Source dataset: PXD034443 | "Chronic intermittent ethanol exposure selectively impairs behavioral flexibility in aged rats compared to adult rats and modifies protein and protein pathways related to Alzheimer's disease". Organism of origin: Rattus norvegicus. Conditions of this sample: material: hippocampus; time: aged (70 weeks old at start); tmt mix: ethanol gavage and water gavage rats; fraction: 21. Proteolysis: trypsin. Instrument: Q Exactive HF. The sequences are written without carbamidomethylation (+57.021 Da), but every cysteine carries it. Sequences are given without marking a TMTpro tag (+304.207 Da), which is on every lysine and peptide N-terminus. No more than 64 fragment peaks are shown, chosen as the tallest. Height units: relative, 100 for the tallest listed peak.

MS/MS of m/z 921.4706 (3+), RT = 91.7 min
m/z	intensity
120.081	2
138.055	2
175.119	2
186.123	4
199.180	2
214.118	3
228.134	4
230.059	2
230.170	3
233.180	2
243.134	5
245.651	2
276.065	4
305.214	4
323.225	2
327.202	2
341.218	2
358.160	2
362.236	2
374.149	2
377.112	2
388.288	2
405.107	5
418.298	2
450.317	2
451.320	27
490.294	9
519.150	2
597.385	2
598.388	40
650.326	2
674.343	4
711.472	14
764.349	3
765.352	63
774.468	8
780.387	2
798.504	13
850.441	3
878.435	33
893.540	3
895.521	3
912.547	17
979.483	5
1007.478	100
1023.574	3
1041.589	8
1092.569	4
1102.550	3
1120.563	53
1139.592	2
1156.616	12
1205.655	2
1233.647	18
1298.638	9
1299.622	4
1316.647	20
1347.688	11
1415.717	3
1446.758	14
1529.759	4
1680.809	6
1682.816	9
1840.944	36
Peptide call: GQCDLELINVCN(deam)ENSLFK, 99%
Modifications: deamidation on N12
Intensity explained: 85%
Bonds covered: 17 of 17
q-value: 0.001
Interpreted peaks:
120.081,F immonium
186.123,int(NV-CO)
214.118,int(NV)
228.134,int(IN)
243.134,int(LE)
276.065,int(CD)
305.214,intact tag
327.202,int(INV)
341.218,int(LIN)
358.160,int(DLE)
362.236,b1
374.149,int(NVC)
405.107,int(CN(deam)E)
451.320,y1
490.294,b2
519.150,int(CN(deam)EN)
598.388,y2
650.326,b3
711.472,y3
765.352,b4
798.504,y4
850.441,a5
878.435,b5
895.521,y5-NH3
912.547,y5
979.483,a6
1007.478,b6
1023.574,y6-H2O
1041.589,y6
1092.569,a7
1102.550,b7-H2O
1120.563,b7
1139.592,y7-NH3
1156.616,y7
1205.655,a8
1233.647,b8
1298.638,y8-H2O
1299.622,y8-NH3
1316.647,y8
1347.688,b9
1415.717,y9
1446.758,b10
1529.759,y10